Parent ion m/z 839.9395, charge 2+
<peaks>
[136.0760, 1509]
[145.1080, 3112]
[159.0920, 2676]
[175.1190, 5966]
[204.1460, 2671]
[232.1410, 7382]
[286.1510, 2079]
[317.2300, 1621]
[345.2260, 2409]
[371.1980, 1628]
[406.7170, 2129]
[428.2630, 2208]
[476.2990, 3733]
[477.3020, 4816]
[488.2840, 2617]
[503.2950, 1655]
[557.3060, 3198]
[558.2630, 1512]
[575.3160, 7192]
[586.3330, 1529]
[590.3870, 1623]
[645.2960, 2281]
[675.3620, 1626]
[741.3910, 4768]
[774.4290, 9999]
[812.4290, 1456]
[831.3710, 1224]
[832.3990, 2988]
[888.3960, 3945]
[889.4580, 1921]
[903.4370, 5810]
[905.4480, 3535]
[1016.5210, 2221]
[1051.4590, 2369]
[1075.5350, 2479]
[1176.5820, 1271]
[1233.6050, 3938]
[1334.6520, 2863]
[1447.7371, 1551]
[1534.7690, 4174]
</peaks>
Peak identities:
y6 774.4290
b1 232.1410
y1 175.1190
y10 1233.6050
b7 905.4480
whole tag 145.1080
y11 1334.6520
imm W 159.0920
a1 204.1460
y8 1075.5350
b2 345.2260
b3-H2O 428.2630
y2-NH3 286.1510
y7 889.4580
b4 503.2950
y5 675.3620
a2 317.2300
y12 1447.7371
b5-H2O 586.3330
y9 1176.5820
Proposed peptides:
1. [iTRAQ4plex]-SLTGTWDVQMLQR - 0.99
PTMs: an iTRAQ 4-plex tag on the N-terminus; Mass error: +0.8 ppm; Explained intensity: 51%; Cleavages seen: 9 of 12; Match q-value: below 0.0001; Residues the ladder does not order: Q9-Q12

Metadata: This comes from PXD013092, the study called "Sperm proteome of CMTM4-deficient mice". Material from Mus musculus was analysed. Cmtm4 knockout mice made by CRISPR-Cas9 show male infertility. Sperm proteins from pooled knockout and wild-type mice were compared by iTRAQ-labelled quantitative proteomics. Sample details: material: sperm; itraq mix: Cmtm4 knockout and wild type. Digestion enzyme: trypsin. For these measurements the instrument was Q Exactive.